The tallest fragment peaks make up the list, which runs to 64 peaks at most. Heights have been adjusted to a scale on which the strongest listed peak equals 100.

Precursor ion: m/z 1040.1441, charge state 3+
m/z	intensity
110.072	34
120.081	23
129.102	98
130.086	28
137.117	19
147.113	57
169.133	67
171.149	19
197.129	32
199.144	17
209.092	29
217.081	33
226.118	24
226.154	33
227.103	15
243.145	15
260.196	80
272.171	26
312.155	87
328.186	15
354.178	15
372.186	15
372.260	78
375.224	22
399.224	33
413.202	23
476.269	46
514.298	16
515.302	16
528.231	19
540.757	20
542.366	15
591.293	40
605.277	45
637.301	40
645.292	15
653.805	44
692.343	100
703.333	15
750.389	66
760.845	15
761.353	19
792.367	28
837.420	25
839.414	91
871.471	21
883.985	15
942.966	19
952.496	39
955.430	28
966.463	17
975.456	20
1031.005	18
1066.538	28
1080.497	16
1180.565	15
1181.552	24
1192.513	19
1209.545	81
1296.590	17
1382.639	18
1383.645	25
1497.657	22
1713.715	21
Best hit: NKEQHLSENEPVDTNSDN(deam)NLFTDTDLK
Certainty: 55%
Next best: NKEQHLSENEPVDTN(deam)SDNNLFTDTDLK, probability 30%; NKEQHLSENEPVDTNSDNN(deam)LFTDTDLK, probability 10%
Localization is not certain.
Taxon: Homo sapiens | Observed mass: 3117.410 Da
Annotation (best match): 692.343 -> y6, 129.102 -> y1-H2O, 839.414 -> y7, 312.155 -> internal PVD, 1209.545 -> b10, 260.196 -> y2, 169.133 -> internal PV-CO, 750.389 -> b6, 147.113 -> y1, 476.269 -> y4, 605.277 -> b10^2, 653.805 -> b11^2, 637.301 -> b5, 591.293 -> y5, 952.496 -> y8, 110.072 -> H immonium, 217.081 -> internal SE, 197.129 -> internal PV, 209.092 -> internal EP-H2O, 955.430 -> y17^2, 1066.538 -> y9, 130.086 -> y1-NH3, 837.420 -> b7, 1383.645 -> y12, 1181.552 -> y10, 226.118 -> b2-NH3, 120.081 -> F immonium, 413.202 -> internal PVDT, 1497.657 -> y13, 375.224 -> y3, 1713.715 -> y15, 540.757 -> b9^2, 1192.513 -> b10-NH3, 761.353 -> b13^2 13C, 1296.590 -> y11, 966.463 -> b8, 1080.497 -> b9, 645.292 -> b11-NH3^2, 703.333 -> b12^2, 354.178 -> b3-H2O, 760.845 -> b13^2, 227.103 -> internal EP, 243.145 -> b2, 372.186 -> b3

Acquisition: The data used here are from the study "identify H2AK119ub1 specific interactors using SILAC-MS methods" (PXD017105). The sample under study is from Homo sapiens. The sample: strain: HEK293T; material: nuclear extract pull-down; extract: mononucleosome pull-down, in-gel digest; bait: H2AK119ub1 mononucleosome and unmodified H2A mononucleosome mixed. Proteins were proteolysed with trypsin. MS2 spectra: HCD, acquired on Q Exactive.